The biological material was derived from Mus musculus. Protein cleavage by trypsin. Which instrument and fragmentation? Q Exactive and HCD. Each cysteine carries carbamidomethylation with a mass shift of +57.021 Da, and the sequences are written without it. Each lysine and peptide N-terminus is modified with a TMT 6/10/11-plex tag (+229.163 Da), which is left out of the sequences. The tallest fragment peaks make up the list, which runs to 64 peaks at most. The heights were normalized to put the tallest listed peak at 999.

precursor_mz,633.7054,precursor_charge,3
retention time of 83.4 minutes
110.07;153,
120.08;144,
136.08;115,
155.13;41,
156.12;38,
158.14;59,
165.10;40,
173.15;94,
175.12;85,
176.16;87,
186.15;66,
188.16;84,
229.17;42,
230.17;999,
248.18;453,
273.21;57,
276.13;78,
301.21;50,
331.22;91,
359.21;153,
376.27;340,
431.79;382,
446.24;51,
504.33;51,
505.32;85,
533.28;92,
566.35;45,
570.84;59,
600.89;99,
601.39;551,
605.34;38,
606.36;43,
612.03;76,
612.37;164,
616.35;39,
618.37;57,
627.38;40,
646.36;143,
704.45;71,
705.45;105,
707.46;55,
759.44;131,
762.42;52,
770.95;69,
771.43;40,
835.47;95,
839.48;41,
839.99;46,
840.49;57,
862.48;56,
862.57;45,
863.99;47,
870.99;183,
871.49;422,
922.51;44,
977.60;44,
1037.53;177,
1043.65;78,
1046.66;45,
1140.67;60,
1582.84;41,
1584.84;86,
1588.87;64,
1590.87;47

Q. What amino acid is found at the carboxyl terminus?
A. K = lysine.

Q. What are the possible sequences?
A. ESSLLYDKEK
Reliability: near certain

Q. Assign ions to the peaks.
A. y1 = 376.27 | y2 = 505.32 | y3 = 862.57 | y3^2+ = 431.79 | y4 = 977.60 | y5 = 1140.67 | y5^2+ = 570.84 | y6^2+ = 627.38 | y9^2+ = 770.95 | b1 = 359.21 | b2 = 446.24 | b3 = 533.28 | b4 = 646.36 | b5 = 759.44 | b6 = 922.51 | b7 = 1037.53 | b9^2+ = 762.42 | y6-H2O^2+ = 618.37 | a1 = 331.22 | Y immonium = 136.08 | tag ion = 230.17

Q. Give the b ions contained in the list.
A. b1, b2, b3, b4, b5, b6, b7 and b9.

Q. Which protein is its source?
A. Endoplasmic reticulum aminopeptidase 1 (Erap1, Q9EQH2), residues 318 to 327; the same sequence is also encoded elsewhere (other genes: 1).

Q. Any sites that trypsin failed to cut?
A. 1 missed, following K8.

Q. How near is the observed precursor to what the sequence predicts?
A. The expected m/z is 633.7063, making the error -1.3 ppm.